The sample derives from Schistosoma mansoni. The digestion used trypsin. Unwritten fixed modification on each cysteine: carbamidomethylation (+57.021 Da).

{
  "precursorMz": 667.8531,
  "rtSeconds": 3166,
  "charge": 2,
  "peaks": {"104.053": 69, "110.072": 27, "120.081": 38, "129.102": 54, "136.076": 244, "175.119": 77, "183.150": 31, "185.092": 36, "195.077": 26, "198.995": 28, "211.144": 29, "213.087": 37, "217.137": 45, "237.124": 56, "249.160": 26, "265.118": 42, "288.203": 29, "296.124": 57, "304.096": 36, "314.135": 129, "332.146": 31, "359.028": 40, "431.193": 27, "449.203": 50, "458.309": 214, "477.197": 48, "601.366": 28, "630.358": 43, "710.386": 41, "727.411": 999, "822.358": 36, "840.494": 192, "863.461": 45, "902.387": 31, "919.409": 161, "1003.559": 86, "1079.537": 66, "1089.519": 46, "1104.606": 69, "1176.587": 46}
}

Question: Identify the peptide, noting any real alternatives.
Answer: ETTYLPGDGILR
Chance of being right: 0.99
Also possible: nothing close

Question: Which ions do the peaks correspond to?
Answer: 175.119 (y1) | 288.203 (y2) | 458.309 (y4) | 630.358 (y6) | 727.411 (y7) | 840.494 (y8) | 1003.559 (y9) | 1104.606 (y10) | 332.146 (b3) | 710.386 (y7-NH3) | 213.087 (b2-H2O) | 314.135 (b3-H2O) | 477.197 (b4-H2O) | 183.150 (int(LP-CO)) | 211.144 (int(LP)) | 237.124 (int(TY-CO)) | 265.118 (int(TY)) | 136.076 (Y immonium)

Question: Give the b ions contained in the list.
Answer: b3.

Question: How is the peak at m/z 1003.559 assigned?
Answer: m/z 1003.559, ion y9, the last 9 residues (YLPGDGILR), charge 1+.

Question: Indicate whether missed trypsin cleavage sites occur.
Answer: Missed cleavages: none.